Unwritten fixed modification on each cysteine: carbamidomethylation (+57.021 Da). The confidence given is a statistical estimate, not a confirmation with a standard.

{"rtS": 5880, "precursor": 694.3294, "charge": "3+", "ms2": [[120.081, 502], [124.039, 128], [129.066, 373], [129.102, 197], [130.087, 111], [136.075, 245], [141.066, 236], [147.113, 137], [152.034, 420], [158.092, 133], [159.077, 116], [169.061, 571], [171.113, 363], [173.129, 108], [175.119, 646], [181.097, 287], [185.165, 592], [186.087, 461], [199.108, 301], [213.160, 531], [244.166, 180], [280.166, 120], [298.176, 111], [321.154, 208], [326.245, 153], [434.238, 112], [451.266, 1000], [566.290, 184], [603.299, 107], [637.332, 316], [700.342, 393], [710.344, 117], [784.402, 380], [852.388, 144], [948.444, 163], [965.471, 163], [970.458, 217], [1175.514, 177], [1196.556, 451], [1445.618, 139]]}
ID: GQPTVMRDPEGEFADIYR
Confidence: good
Mods: none | Calculated mass: 2079.9684 Da | Explained intensity: 63% | Backbone bonds with an ion: 8 of 17 | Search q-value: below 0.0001 | Organism: Proteus mirabilis | Neutral mass: 2079.966 Da
Peak annotations: {"immonium F": 120.081, "immonium Y": 136.075, "a2+": 158.092, "b2-NH3+": 169.061, "internal PT-CO": 171.113, "y1+": 175.119, "internal PT-H2O": 181.097, "b2+": 186.087, "internal PT": 199.108, "internal PTV-H2O": 280.166, "internal PTV": 298.176, "y2-NH3+": 321.154, "y3-NH3+": 434.238, "y3+": 451.266, "y4+": 566.290, "y5+": 637.332, "internal PTVMRD": 700.342, "y6+": 784.402, "y16++": 948.444, "y8+": 970.458, "y10+": 1196.556}

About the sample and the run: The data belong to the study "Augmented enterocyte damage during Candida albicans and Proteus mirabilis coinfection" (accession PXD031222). Species in the dataset: Candida albicans and Proteus mirabilis HI4320. Sample details: strain: HI4320; medium: KBM cell culture medium; treatment: none (unconditioned medium); time: 5 h. The protein sample was treated with trypsin for digestion. Instrument: Q Exactive HF.